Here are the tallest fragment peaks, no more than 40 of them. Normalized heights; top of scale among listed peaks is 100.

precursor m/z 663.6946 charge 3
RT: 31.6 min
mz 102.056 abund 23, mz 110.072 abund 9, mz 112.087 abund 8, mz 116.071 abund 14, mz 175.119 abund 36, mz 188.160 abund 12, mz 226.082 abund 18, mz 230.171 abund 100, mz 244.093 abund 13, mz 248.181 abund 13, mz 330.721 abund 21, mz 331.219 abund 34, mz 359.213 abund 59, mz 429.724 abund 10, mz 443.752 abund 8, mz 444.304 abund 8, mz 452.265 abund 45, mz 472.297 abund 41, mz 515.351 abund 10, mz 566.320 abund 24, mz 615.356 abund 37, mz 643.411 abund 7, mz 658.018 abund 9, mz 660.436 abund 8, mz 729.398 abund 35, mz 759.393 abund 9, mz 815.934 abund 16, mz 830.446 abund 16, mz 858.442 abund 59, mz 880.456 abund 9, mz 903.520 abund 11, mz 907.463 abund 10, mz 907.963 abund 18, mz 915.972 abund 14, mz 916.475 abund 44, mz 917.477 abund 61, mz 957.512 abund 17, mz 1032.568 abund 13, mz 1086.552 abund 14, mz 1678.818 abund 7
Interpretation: [TMT6plex]-ELE[Methyl]NEVENEQK[TMT6plex]R
Estimated probability: 0.90
Chemical formula: C78[13C]8H143N21[15N]2O30
Theoretical neutral mass: 1988.0580 Da
Precursor mass error: +2.0 ppm
Matched intensity: 76%
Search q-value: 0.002
Neutral mass: 1988.062 Da
Labelled peaks:
102.06 Imm-E
112.09 Imm-R-NH3
175.12 y1
226.08 int(NE-H2O)
230.17 tag ion
244.09 int(NE)
330.72 y3^2+
331.22 a1
359.21 b1
443.75 y5-NH3^2+
444.30 a2
452.27 y5^2+
472.30 b2
515.35 y2-NH3
566.32 y7^2+
615.36 b3
643.41 y3-NH3
658.02 precursor-NH3^3+
660.44 y3
729.40 b4
759.39 y10^2+
815.93 y11^2+
830.45 a5
858.44 b5
903.52 y5
957.51 b6
1032.57 y6
1086.55 b7

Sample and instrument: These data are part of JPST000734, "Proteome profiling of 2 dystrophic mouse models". Sample origin: Mus musculus. Experimental condition: strain: C57BL/6 background; material: tibialis anterior muscle; health: mixed: healthy and Duchenne muscular dystrophy models; time: 16 weeks of age; multiplexed genotypes: wild type, mdx, mdx52 (3 mice each); fraction: IEF fraction 48. Cleaved with trypsin. Fragmentation: HCD; instrument: Q Exactive.